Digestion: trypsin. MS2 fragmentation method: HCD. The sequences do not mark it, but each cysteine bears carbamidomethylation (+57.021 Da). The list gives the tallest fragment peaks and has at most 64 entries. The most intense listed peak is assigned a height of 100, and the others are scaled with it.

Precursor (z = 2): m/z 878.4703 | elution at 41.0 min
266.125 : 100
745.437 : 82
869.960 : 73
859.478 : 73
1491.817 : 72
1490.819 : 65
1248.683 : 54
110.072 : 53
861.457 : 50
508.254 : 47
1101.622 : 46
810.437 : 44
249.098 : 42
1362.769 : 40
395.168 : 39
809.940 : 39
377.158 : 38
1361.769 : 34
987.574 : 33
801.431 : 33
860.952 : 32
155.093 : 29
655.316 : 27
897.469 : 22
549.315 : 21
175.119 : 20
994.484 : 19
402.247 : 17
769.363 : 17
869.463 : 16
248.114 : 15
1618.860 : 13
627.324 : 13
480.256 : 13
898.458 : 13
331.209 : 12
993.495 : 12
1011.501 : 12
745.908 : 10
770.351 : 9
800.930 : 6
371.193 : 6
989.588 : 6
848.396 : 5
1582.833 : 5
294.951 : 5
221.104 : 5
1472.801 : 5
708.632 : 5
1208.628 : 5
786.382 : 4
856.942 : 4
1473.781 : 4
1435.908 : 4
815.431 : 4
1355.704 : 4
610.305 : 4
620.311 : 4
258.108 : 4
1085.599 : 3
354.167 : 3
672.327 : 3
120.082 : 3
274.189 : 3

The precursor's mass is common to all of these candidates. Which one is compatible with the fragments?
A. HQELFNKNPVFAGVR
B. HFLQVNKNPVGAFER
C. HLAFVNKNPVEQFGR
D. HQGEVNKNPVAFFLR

The answer is A. Count the b and y ions that match: 21 for A, 3 for B, 3 for C and 6 for D.

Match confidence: 99%
Fragment ions: 110.072 (immonium H) | 120.082 (immonium F) | 175.119 (y1+) | 248.114 (b2-H2O+) | 249.098 (b2-NH3+) | 258.108 (internal-QE) | 266.125 (b2+) | 274.189 (y2+) | 331.209 (y3+) | 371.193 (internal-QEL) | 377.158 (b3-H2O+) | 395.168 (b3+) | 402.247 (y4+) | 480.256 (a4+) | 508.254 (b4+) | 549.315 (y5+) | 627.324 (a5+) | 655.316 (b5+) | 745.437 (y7+) | 745.908 (y13++) | 769.363 (b6+) | 800.930 (y14-H2O++) | 801.431 (y14-NH3++) | 809.940 (y14++) | 810.437 (y14++ 13C) | 859.478 (y8+) | 869.463 (p-H2O++) | 869.960 (p-NH3++) | 987.574 (y9+) | 993.495 (b8-H2O+) | 994.484 (b8-NH3+) | 1011.501 (b8+) | 1101.622 (y10+) | 1248.683 (y11+) | 1361.769 (y12+) | 1362.769 (y12+ 13C) | 1472.801 (y13-H2O+) | 1473.781 (y13-NH3+) | 1490.819 (y13+) | 1491.817 (y13+ 13C) | 1618.860 (y14+)